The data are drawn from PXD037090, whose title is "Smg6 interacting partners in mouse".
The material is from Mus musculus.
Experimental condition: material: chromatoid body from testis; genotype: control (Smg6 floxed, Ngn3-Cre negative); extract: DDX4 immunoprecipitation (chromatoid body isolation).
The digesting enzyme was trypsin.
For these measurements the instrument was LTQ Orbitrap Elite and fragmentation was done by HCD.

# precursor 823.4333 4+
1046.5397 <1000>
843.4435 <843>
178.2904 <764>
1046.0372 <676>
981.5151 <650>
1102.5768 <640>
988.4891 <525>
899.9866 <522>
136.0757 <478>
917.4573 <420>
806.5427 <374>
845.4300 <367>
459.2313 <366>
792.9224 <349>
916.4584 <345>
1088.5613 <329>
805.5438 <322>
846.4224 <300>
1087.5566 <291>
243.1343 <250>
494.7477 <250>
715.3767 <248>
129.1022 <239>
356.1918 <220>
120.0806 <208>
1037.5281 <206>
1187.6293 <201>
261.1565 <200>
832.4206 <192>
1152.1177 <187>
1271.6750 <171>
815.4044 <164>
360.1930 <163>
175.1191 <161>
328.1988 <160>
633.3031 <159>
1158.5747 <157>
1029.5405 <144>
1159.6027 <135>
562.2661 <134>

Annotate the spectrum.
{"y2 +NK": 261.1565, "y8": 845.4300, "y9 +A": 916.4584, "y10 +L": 1029.5405, "y11 +E": 1158.5747, "y12 +L": 1271.6750, "y15^2 +AEI": 792.9224, "y16^2 +T": 843.4435, "y17^2 +L": 899.9866, "y18^2 +Y": 981.5151, "y19^2 +E": 1046.0372, "y20^2 +L": 1102.5768, "y21^2 +V": 1152.1177, "y22^2 +A": 1187.6293, "b5": 356.1918, "b8 +PVY": 715.3767, "b9 +M": 846.4224, "b10 +A": 917.4573, "b11 +A": 988.4891, "b12 +V": 1087.5566, "y19-NH3^2": 1037.5281, "a2": 129.1022, "a5": 328.1988, "int. LE": 243.1343, "int. PVY": 360.1930, "int. PVYMA": 562.2661, "int. PVYMAA": 633.3031, "Y immonium": 136.0757, "y19^2 iso1": 1046.5397, "b12 iso1": 1088.5613}

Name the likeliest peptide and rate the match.
* VGAGAPVYMAAVLEYLTAEILELAGNAARDNK	near certain, 99%

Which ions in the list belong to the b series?
b5, b8, b9, b10, b11 and b12.